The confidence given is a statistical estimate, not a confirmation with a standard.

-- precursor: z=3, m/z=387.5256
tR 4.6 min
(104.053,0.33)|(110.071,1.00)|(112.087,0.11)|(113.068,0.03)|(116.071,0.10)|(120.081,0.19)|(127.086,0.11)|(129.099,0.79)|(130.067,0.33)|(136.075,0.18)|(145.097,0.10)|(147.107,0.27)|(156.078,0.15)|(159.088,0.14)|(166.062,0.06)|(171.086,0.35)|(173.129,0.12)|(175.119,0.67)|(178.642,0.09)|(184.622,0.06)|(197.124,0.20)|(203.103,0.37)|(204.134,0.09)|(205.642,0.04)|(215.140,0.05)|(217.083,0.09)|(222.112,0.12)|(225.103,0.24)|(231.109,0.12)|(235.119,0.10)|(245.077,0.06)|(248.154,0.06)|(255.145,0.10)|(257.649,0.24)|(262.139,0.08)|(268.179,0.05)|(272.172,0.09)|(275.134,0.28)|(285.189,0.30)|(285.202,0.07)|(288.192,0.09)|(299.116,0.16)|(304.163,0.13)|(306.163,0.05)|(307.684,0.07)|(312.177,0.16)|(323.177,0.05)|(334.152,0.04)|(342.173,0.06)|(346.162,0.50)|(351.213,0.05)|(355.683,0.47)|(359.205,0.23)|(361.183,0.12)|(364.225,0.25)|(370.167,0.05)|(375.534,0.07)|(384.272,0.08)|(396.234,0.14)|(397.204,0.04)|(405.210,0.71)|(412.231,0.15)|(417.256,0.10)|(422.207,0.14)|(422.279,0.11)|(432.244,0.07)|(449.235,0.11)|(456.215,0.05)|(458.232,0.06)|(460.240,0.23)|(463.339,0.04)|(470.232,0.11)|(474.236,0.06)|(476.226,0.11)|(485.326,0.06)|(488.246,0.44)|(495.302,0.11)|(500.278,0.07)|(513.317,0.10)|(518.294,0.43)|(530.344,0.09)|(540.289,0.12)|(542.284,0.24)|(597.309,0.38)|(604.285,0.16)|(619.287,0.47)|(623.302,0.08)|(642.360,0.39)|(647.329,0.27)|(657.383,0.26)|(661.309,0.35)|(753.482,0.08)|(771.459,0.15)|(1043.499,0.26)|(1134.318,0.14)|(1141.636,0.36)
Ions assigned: 104.053: immonium M | 110.071: immonium H | 112.087: immonium R-NH3 | 175.119: y1 | 222.112: b4++ | 255.145: y2-NH3 | 272.172: y2 | 346.162: b3 | 359.205: y3 | 470.232: y4-H2O | 488.246: y4 | 542.284: b5 | 619.287: y5
Candidate: HHAPVMESPR - firm
Intensity explained: 25%; Bond coverage: 7 of 9; Measured neutral mass: 1159.555 Da

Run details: The peptides result from digestion with trypsin.